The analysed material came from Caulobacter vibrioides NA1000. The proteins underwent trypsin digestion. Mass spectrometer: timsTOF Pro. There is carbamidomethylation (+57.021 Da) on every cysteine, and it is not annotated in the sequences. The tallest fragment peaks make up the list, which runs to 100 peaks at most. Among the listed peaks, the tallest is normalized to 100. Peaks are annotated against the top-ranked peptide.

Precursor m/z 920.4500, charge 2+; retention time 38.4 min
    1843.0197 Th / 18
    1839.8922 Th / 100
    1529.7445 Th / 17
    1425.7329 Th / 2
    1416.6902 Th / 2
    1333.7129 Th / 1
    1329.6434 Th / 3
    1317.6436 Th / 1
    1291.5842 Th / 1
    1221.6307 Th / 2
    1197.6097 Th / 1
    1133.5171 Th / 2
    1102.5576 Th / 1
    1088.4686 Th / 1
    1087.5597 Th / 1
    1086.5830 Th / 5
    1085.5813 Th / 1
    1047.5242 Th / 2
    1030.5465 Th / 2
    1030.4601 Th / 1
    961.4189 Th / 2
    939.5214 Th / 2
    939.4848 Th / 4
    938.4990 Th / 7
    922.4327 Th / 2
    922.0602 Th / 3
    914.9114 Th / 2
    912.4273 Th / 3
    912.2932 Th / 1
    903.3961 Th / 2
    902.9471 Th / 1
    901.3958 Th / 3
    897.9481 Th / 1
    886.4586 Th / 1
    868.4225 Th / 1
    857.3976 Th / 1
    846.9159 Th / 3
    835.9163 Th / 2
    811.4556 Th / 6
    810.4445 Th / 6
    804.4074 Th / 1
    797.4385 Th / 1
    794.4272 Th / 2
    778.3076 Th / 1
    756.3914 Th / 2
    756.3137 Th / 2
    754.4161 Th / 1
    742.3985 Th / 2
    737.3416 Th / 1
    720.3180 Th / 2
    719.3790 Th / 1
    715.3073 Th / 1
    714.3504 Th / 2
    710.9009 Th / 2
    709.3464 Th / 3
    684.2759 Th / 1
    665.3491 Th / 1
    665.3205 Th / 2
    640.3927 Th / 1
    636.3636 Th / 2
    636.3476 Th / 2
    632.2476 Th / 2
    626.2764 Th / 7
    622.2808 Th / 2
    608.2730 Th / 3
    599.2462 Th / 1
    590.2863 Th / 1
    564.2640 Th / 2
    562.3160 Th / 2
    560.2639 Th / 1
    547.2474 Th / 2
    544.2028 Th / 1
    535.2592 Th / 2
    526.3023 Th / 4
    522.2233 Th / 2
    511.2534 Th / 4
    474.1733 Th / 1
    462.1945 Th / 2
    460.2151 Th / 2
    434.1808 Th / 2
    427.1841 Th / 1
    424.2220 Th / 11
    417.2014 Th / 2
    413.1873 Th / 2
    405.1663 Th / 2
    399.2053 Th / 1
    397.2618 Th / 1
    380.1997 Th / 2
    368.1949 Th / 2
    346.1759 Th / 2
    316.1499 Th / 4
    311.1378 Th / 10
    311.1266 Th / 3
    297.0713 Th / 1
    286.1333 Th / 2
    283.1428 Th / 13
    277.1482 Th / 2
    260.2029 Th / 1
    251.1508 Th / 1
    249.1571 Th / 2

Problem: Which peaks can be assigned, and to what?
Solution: 397.2618 -> y3 +HIK; 526.3023 -> y4 +E; 810.4445 -> y7 +GNL; 938.4990 -> y8 +Q; 1085.5813 -> y9 +F; 1329.6434 -> y11 +DE; 665.3205 -> y11²⁺; 1416.6902 -> y12 +S; 1529.7445 -> y13 +L; 846.9159 -> y14²⁺ +Y; 311.1378 -> b2 +FY; 424.2220 -> b3 +L; 511.2534 -> b4 +S; 626.2764 -> b5 +D; 1030.4601 -> b8 +EFQ; 1197.6097 -> y10-NH3; 756.3914 -> y13-H2O²⁺; 608.2730 -> b5-H2O; 283.1428 -> a2; 1839.8922 -> prec; 316.1499 -> int. LSD; 462.1945 -> int. EFQG

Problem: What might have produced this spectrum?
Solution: FYLSDEFQGNLEHIK, 99%

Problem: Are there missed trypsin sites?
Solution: No missed sites.